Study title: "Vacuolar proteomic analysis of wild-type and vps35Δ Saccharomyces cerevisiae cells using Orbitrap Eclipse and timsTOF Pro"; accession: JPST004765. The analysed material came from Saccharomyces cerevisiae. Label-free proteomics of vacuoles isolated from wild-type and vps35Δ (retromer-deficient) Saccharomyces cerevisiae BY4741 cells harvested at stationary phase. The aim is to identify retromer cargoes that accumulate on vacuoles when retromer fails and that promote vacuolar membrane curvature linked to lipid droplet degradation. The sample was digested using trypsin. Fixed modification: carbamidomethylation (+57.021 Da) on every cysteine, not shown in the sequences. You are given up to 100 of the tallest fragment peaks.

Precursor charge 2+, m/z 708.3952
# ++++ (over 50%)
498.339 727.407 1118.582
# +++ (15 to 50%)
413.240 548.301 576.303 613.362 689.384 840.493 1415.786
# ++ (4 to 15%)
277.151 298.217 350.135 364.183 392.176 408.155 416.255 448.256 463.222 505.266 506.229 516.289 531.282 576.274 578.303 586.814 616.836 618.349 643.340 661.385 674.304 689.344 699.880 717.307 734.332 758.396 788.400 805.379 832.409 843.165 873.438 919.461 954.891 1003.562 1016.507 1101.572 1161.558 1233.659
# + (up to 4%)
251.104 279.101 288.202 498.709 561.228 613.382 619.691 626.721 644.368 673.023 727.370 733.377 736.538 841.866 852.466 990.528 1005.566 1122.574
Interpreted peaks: 288.202 is y2; 298.217 is b3; 413.240 is b4; 498.339 is y4; 505.266 is internal-LIDY; 576.303 is b5; 613.362 is y5; 689.384 is b6; 699.880 is precursor-NH3^2; 727.407 is y6; 840.493 is y7; 1003.562 is y8; 1101.572 is y9-NH3; 1118.582 is y9; 1415.786 is precursor
Leading candidate: ALIDYLNDPLLR (99%)
Chemical formula: C65H106N16O19; Explained intensity: 62%; Backbone bonds with an ion: 7 of 11; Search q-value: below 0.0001; Protein: Probable alpha-1,6-mannosyltransferase MNN11 (MNN11, P46985); Species: Saccharomyces cerevisiae; Precursor neutral mass: 1414.776 Da